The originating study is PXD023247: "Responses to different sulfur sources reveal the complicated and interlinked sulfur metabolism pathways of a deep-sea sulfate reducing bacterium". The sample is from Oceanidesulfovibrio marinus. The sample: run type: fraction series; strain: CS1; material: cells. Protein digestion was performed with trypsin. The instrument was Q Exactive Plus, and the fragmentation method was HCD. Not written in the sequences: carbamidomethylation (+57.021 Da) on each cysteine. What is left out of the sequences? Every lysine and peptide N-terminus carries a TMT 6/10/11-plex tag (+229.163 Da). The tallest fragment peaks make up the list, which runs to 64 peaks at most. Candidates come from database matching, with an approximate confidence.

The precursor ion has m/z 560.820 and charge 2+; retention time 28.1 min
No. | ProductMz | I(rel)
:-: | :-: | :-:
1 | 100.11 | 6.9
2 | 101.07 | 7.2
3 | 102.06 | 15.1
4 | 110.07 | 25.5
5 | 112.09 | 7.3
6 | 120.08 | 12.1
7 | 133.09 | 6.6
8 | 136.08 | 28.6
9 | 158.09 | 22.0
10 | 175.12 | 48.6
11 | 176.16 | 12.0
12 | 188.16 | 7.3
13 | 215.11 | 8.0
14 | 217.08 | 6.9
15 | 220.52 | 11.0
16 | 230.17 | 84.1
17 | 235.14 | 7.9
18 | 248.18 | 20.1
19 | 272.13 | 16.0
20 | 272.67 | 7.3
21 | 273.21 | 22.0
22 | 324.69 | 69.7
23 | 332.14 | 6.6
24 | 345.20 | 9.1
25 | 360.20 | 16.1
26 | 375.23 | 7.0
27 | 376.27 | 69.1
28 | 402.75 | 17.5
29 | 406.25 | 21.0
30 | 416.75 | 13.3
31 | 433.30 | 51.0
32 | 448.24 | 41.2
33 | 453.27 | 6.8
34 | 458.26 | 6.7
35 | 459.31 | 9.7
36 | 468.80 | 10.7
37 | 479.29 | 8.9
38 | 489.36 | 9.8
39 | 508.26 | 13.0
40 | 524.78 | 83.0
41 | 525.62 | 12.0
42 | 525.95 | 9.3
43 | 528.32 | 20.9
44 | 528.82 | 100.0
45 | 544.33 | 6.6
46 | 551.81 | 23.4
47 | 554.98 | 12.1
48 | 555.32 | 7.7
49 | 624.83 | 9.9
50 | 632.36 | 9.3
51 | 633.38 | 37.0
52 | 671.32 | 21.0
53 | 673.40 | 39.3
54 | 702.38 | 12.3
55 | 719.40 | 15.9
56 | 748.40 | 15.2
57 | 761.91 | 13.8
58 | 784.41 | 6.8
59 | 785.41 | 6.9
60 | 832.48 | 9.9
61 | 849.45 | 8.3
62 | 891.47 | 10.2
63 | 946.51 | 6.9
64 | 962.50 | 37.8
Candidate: W[Dioxidation]LASLGGR
Match confidence: 90%
Modifications: dioxidation on W1
Chemical formula: C47[13C]4H82N13[15N]O14
Theoretical neutral mass: 1119.6239 Da
Intensity explained: 25%
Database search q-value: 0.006
Protein match: Beta-barrel porin 2 (E8L03_20175, A0ABX6NK90)
Location: 353-360
Organism: Oceanidesulfovibrio marinus
Order not fixed by the main ion series: L2-A3
Annotated peaks: 230.17 = cleaved tag, 175.12 = y1, 448.24 = b1, 673.40 = y7, 551.81 = precursor-18^2, 158.09 = y1-17, 272.13 = y3-17, 719.40 = b4, 832.48 = b5, 632.36 = b3, 215.11 = y2-17, 112.09 = Imm-R-17, 946.51 = b7